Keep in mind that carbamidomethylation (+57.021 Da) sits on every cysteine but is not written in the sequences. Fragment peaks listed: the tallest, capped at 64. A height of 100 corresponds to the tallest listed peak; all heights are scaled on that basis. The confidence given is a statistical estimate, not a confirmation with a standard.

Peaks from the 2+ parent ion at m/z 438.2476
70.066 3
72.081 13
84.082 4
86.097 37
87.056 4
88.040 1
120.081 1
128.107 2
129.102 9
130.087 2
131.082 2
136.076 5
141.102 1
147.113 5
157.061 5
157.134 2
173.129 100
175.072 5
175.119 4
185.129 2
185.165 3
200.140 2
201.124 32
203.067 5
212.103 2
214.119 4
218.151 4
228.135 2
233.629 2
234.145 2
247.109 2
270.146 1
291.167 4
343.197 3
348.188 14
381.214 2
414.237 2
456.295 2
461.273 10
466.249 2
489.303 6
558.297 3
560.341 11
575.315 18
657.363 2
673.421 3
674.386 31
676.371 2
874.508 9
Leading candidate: SDIASALAK, 90%
Modified residues: none | Calculated mass: 874.4760 Da | Precursor error: +5.3 ppm | Matched intensity: 33% | Backbone bonds with an ion: 5 of 8 | From protein: Core Histone H2A/H2B/H3 domain-containing protein (BJF96_g1077, A0A2J8CFR6) | Protein's organism: Verticillium dahliae | Order not fixed by the main ion series: S1-D2, S5-L7
Peak identities: {"y_1": 147.113, "y_2": 218.151, "y_5": 489.303, "y_6": 560.341, "y_7": 673.421, "b_2": 203.067, "y_1-18": 129.102, "y_1-17": 130.087, "y_2-18": 200.140, "y_2-17": 201.124, "a_2": 175.072, "internal IASA": 343.197, "imm. K-17": 84.082, "imm. L/I": 86.097, "imm. D": 88.040}

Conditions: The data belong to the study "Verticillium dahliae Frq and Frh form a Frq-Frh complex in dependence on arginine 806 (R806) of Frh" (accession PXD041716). Organism: Verticillium dahliae JR2. Experimental condition: strain: JR2; material: mycelium; medium: simulated xylem medium; time: 2 days; extract: GFP pull-down eluate. The enzyme used for digestion was trypsin. The instrument in this experiment was Q Exactive HF. Multiply charged fragments may be listed at their singly charged m/z, since the data were charge-deconvoluted.